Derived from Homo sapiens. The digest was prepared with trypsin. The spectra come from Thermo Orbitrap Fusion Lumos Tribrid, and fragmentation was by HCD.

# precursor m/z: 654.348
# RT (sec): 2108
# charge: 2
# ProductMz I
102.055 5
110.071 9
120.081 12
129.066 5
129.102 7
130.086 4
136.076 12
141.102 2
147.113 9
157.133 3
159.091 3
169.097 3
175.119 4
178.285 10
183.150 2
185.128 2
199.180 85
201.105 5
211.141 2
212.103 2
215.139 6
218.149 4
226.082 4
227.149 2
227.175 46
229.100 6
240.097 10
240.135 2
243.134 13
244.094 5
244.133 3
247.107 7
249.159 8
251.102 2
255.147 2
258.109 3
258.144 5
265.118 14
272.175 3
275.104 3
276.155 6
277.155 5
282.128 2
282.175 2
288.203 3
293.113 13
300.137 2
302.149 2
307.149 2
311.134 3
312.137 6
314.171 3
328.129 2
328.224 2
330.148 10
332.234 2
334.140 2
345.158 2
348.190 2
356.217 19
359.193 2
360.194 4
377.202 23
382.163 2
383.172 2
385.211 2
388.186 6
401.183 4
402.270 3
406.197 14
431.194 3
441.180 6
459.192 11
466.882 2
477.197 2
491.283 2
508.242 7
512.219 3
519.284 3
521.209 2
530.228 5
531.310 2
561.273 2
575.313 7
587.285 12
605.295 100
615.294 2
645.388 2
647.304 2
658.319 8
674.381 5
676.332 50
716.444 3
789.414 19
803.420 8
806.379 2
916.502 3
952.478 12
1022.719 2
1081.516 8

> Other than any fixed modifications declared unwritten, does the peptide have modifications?
None to report.

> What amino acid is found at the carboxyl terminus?
K = lysine.

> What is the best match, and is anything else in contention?
LLEYIAPMTEK
Confidence in the match: near certain, 99%
Could also be: nothing close

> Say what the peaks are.
mz,ion
102.055,E immonium
129.102,y1-H2O
130.086,y1-NH3
136.076,Y immonium
141.102,internal AP-CO
147.113,y1
157.133,internal IA-CO
169.097,internal AP
185.128,internal IA
199.180,a2
201.105,internal PM-CO
215.139,internal LE-CO
227.175,b2
229.100,internal PM
243.134,internal LE
249.159,internal YI-CO
258.144,y2-H2O
265.118,internal EY-CO
275.104,internal EY-H2O
276.155,y2
277.155,internal YI
293.113,internal EY
300.137,internal APM
312.137,internal PMT-H2O
328.224,a3
330.148,internal PMT
348.190,internal YIA
356.217,b3
359.193,y3-H2O
377.202,y3
388.186,internal LEY-H2O
401.183,internal APMT
406.197,internal LEY
459.192,internal PMTE
491.283,a4
508.242,y4
519.284,b4
587.285,y5-H2O
605.295,y5
658.319,y6-H2O
676.332,y6
789.414,y7
952.478,y8
1081.516,y9

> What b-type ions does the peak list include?
b2, b3 and b4.

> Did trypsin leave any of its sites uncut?
No missed sites.

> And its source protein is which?
Procollagen-lysine,2-oxoglutarate 5-dioxygenase 1 (PLOD1, Q02809), residues 616 to 626.